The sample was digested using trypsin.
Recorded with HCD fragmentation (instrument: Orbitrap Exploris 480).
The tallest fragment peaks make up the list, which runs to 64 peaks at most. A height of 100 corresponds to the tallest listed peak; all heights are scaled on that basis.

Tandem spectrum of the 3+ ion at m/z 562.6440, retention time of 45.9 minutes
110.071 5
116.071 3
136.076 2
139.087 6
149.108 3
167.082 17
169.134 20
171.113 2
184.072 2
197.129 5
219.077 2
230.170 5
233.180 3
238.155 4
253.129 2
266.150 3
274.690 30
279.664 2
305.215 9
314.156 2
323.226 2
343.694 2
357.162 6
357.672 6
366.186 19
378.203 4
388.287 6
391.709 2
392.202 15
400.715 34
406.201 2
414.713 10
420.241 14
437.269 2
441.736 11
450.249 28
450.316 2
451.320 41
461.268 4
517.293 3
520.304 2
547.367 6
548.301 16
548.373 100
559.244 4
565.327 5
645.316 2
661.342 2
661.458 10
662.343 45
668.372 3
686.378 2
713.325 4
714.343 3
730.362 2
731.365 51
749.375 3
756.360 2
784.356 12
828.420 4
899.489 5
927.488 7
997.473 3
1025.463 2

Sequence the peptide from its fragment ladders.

Taking the precursor at m/z 562.6440 with its charge of 3+, we get a neutral mass of 1684.910 Da.

The y-ion series, read from the C-terminus, with a start of 19.018 (water plus a proton):
y1 451.320: +432.302 = K(+304.21)
y2 548.373: +97.053 = P
y3 661.458: +113.085 = L/I
Beyond the last y ion, up to the whole peptide (MH+): 1024.46 = a stretch that the mass alone does not identify

b-ion ladder, read starting at the N-terminus, from a single proton (1.007):
b1 420.241: +419.234 = D with the terminal +304.21
b2 548.301: +128.060 = Q
b3 662.343: +114.042 = N
b? 1025.463: +363.120 = a stretch that the mass alone does not identify
Delta mass, final b ion to full peptide (MH+ minus water): 642.44 = a stretch that the mass alone does not identify

These steps get as far as [+304.2071]-DQN[363.120]LPK[+304.2071], leaving the gaps open. Leu and Ile weigh the same, so both are written L.

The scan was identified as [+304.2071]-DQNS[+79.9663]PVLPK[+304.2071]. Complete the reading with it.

363.120: S[+79.9663]PV, 363.120 by calculation
Whole peptide: calculated 1684.905 Da, measured 1684.910.

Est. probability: 99%
Fragment matches: 169.134: PV-CO internal, 197.129: PV internal, 274.690: y(2)²⁺, 305.215: tag ion, 420.241: b(1), 451.320: y(1), 520.304: a(2), 548.301: b(2), 548.373: y(2), 645.316: b(3)-NH3, 661.458: y(3), 662.343: b(3), 731.365: b(4)-H3PO4, 828.420: b(5)-H3PO4, 927.488: b(6)-H3PO4, 997.473: a(6), 1025.463: b(6)